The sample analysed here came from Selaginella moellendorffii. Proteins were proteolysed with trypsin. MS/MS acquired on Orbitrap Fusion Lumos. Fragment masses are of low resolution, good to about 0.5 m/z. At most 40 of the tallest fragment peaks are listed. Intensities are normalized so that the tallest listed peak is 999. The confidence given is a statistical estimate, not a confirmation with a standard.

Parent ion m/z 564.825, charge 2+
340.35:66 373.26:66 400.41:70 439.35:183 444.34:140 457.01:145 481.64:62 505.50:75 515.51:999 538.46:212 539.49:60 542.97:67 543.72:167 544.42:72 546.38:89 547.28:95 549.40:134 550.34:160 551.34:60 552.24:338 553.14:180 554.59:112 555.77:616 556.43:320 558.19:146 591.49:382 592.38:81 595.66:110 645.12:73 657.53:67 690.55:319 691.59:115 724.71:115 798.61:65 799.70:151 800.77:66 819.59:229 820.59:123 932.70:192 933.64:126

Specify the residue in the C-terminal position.
Residue: arginine (R).

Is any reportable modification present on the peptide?
No modification to report.

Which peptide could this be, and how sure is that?
VPLEVFATPR (secure)

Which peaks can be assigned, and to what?
515.51 [y9(2+)]; 555.77 [precursor-H2O(2+)]; 591.49 [y5]; 690.55 [y6]; 819.59 [y7]; 538.46 [b5]; 932.70 [y8]; 439.35 [b4]; 444.34 [y4]; 933.64 [y8 iso1]; 820.59 [y7 iso1]; 691.59 [y6 iso1]; 592.38 [y5 iso1]; 657.53 [a6]; 373.26 [y3]; 539.49 [b5 iso1]

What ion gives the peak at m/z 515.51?
Ion: y9(2+). m/z: 515.51. Corresponds to the last 9 residues (PLEVFATPR), charge 2+.

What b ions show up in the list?
b4 and b5.